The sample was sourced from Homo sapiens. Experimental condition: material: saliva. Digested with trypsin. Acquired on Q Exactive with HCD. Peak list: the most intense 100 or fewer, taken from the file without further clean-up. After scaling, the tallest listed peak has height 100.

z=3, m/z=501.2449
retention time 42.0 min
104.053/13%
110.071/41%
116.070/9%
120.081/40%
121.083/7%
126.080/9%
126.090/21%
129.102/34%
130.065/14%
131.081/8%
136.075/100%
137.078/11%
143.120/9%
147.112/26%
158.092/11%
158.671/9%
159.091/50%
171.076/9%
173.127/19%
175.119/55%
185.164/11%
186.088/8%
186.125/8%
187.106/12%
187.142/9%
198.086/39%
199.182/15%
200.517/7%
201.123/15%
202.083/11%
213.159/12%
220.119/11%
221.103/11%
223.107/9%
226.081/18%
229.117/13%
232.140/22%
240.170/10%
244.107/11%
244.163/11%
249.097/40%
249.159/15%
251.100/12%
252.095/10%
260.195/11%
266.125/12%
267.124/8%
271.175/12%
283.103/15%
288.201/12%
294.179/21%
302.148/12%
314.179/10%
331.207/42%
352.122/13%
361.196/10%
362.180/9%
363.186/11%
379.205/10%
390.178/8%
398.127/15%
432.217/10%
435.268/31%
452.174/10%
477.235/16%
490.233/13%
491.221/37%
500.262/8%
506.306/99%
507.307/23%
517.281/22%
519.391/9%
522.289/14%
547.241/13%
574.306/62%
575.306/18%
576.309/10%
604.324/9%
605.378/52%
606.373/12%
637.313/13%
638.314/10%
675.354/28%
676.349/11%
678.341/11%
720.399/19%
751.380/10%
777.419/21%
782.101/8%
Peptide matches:
  QHIEMSTTGWVGR: 0.99
Modifications: none
Monoisotopic mass: 1500.7143 Da
Precursor error: -1.0 ppm
Backbone bonds with an ion: 9 of 12
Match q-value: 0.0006
Protein match: Dipeptidyl peptidase 4 (DPP4, P27487)
Residues whose order the peaks leave open: Q1-H2, E4-M5, S6-T7
Annotated peaks: 104.053 -> imm M; 110.071 -> imm H; 158.092 -> y1-NH3; 159.091 -> imm W; 175.119 -> y1; 232.140 -> y2; 249.097 -> b2-NH3; 266.125 -> b2; 314.179 -> y3-NH3; 331.207 -> y3; 361.196 -> b3-H2O; 362.180 -> b3-NH3; 379.205 -> b3; 432.217 -> y8++; 490.233 -> b4-H2O; 491.221 -> b4-NH3; 517.281 -> y4; 574.306 -> y5; 575.306 -> y5 13C; 576.309 -> y5 13C2; 675.354 -> y6; 678.341 -> y12-H2O++